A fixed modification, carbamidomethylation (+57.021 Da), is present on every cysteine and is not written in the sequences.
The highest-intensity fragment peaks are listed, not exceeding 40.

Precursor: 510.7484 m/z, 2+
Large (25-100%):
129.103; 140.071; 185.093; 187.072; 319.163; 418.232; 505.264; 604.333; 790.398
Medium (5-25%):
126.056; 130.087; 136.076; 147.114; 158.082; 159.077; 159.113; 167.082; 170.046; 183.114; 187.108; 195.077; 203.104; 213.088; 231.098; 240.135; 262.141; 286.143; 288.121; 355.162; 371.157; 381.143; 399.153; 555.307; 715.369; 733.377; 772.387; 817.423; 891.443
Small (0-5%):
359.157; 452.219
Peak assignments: y1-H2O 129.103 | y1-NH3 130.087 | y1 147.114 | internal-TG 159.077 | internal-VS-CO 159.113 | internal-GE 187.072 | internal-VS 187.108 | a2 203.104 | b2-H2O 213.088 | b2 231.098 | y2 262.141 | internal-GEV 286.143 | b3 288.121 | y3 319.163 | internal-SVGD 359.157 | b4-H2O 399.153 | y4 418.232 | y5 505.264 | y6 604.333 | y7-H2O 715.369 | y7 733.377 | y8-H2O 772.387 | y8 790.398 | y9 891.443
What it could be:
1) ETGEVSVGDK: 0.99
Calculated monoisotopic mass: 1019.4771 Da
Bonds covered: 9 of 9
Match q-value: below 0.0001
Order not shown by the fragments: none

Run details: Biological source: Arabidopsis thaliana. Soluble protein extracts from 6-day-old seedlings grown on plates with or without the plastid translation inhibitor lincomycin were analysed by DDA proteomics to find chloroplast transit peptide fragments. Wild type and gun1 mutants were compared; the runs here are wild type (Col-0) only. Sample details: strain: Col-0; genotype: wild type; material: seedlings (cotyledons); treatment: lincomycin; time: 6 days after sowing; extract: soluble protein fraction. Digested with trypsin. Instrument = Q Exactive.